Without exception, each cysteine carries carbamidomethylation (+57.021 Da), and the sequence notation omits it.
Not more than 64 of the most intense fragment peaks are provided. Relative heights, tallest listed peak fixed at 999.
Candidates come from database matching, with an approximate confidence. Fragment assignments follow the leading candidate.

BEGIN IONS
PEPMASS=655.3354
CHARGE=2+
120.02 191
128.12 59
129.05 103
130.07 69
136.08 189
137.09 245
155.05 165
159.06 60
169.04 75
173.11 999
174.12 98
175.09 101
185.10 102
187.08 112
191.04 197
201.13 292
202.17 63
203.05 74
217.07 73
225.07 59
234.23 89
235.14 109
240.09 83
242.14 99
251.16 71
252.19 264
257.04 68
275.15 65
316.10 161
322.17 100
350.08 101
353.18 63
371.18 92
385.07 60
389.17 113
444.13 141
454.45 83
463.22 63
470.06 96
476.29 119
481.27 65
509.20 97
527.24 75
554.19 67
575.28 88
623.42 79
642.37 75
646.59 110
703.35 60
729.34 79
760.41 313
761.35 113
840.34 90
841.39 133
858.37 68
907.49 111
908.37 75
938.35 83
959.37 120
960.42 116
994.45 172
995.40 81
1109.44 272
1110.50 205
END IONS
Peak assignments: 120.02 (immonium F) | 137.09 (y1-H2O) | 155.05 (y1) | 173.11 (a2) | 201.13 (b2) | 234.23 (y2-H2O) | 235.14 (y2-NH3) | 252.19 (y2) | 316.10 (b3) | 371.18 (y3-H2O) | 385.07 (b4-H2O) | 389.17 (y3) | 454.45 (y8 2+) | 476.29 (y4) | 575.28 (y5) | 646.59 (precursor-H2O 2+) | 703.35 (y6) | 760.41 (y7) | 761.35 (y7 iso1) | 907.49 (y8) | 908.37 (y8 iso1) | 994.45 (y9) | 995.40 (y9 iso1) | 1109.44 (y10) | 1110.50 (y10 iso1)
Putative IDs:
  SIDSFGQVSHPK(+8): very strong, 99%
Elemental formula: C51[13C]6H88N14[15N]2O19
Precursor error: +0.7 ppm
Intensity explained: 56%
Species: Homo sapiens
Observed mass: 1308.656 Da
Stretches of unproven order: S1-I2

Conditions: The sample was sourced from Homo sapiens. Note that the instrument was Orbitrap Fusion. Fragment m/z values are accurate only to about 0.5.